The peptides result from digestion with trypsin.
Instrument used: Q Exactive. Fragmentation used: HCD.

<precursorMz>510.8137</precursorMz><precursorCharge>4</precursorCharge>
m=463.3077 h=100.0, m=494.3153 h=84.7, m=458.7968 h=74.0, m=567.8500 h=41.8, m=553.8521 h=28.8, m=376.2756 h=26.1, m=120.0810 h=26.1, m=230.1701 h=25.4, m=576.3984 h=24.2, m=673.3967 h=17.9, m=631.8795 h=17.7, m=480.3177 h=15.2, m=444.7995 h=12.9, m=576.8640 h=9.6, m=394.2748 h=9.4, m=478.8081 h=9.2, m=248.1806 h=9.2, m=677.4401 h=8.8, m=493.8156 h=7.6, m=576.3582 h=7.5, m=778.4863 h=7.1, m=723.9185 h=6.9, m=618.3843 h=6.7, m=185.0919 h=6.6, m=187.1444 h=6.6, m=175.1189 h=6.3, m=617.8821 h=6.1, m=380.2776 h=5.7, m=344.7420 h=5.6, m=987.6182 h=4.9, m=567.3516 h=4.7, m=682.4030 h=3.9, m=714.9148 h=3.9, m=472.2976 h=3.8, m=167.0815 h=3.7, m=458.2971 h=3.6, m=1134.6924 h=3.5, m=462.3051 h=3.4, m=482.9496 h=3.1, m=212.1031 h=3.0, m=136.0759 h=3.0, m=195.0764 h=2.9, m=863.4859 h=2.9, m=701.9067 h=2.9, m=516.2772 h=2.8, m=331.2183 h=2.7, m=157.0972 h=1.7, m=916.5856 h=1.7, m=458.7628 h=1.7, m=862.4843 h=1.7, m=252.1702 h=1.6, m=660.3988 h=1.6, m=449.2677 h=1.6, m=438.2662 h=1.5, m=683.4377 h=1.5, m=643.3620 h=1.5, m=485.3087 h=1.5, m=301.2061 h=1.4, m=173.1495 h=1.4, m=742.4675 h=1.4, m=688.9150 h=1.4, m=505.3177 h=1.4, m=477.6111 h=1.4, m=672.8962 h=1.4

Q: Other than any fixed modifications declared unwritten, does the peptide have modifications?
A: Reportable modification: yes; a TMT 6/10/11-plex tag on the N-terminus, a TMT 6/10/11-plex tag on K2 and a TMT 6/10/11-plex tag on K12.

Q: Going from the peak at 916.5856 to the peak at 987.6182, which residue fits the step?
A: Difference 71.0326, in line with alanine (A) (residue mass 71.0371).

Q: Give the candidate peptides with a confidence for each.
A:
1. [+229.1629]-TK[+229.1629]VEAFQTTISK[+229.1629] (very strong)

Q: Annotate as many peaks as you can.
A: 376.2756: y1+, 463.3077: y2+, 677.4401: y4+, 778.4863: y5+, 331.2183: b1+, 344.7420: b2++, 394.2748: b3++, 916.5856: b4+, 458.7968: b4++, 987.6182: b5+, 494.3153: b5++, 1134.6924: b6+, 567.8500: b6++, 631.8795: b7++, 682.4030: b8++, 485.3087: b5-H2O++, 673.3967: b8-H2O++, 723.9185: b9-H2O++, 120.0810: immonium F, 230.1701: tag ion